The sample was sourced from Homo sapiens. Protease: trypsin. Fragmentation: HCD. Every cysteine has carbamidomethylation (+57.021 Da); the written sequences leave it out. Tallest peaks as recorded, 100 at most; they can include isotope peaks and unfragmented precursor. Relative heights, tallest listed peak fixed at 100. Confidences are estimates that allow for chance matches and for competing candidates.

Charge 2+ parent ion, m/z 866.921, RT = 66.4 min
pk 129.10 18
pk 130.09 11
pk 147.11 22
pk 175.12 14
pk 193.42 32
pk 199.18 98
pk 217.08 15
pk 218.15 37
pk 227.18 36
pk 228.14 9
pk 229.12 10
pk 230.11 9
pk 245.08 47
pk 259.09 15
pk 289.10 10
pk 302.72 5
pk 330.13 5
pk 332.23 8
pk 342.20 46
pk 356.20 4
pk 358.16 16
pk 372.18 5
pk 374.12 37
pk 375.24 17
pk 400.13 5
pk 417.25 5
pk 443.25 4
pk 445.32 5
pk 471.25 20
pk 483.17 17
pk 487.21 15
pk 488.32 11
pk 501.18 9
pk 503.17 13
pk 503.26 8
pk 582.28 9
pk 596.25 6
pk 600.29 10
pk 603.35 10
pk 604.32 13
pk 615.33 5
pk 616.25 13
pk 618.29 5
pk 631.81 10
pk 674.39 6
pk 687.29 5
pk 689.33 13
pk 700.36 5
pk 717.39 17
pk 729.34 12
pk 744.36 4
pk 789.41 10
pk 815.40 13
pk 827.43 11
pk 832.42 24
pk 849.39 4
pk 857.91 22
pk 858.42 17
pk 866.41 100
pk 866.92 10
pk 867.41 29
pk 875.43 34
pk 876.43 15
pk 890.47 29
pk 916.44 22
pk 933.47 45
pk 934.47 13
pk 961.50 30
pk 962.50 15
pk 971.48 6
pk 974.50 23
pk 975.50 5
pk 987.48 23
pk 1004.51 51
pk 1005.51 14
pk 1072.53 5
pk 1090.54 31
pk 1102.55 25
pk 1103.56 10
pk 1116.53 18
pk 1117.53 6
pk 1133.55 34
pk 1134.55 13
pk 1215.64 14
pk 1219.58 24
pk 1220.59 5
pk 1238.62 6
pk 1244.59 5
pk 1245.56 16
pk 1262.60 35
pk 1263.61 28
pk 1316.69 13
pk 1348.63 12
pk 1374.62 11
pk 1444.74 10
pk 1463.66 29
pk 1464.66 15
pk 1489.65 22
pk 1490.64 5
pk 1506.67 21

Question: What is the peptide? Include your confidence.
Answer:
1. LLDEEEATDNDLR(+0.98)AK (very strong, 98%)

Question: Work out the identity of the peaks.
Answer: 199.18 is a2 | 1004.51 is y9 | 245.08 is int(DE) | 342.20 is b3 | 933.47 is y8 | 218.15 is y2 | 374.12 is int(DEE) | 227.18 is b2 | 1262.60 is y11 | 1133.55 is y10 | 1263.61 is y11+i | 832.42 is y7 | 987.48 is y9-NH3 | 916.44 is y8-NH3 | 147.11 is y1 | 857.91 is precursor-H2O(2+) | 1489.65 is y13-NH3 | 1506.67 is y13 | 471.25 is b4 | 129.10 is y1-H2O | 1116.53 is y10-NH3 | 858.42 is precursor-H2O(2+)+i | 375.24 is y3 | 717.39 is y6 | 358.16 is int(LDE) | 1245.56 is y11-NH3 | 487.21 is int(LDEE) | 217.08 is int(TD) | 259.09 is int(EE) | 1005.51 is y9+i | 503.17 is int(DEEE) | 815.40 is y7-NH3 | 1134.55 is y10+i | 934.47 is y8+i | 729.34 is b6 | 488.32 is y4 | 130.09 is y1-NH3 | 1374.62 is y12-NH3 | 600.29 is b5 | 866.92 is precursor(2+) | 603.35 is y5 | 229.12 is int(LD) | 582.28 is b5-H2O | 1117.53 is y10-NH3+i | 330.13 is int(EEA) | 1490.64 is y13-NH3+i | 700.36 is y6-NH3 | 1244.59 is y11-H2O | 443.25 is a4

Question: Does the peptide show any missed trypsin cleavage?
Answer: Missed cleavages: none.

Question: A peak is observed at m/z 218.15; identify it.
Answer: m/z 218.15 is identified as y2, representing the last 2 residues (AK), charge 1+.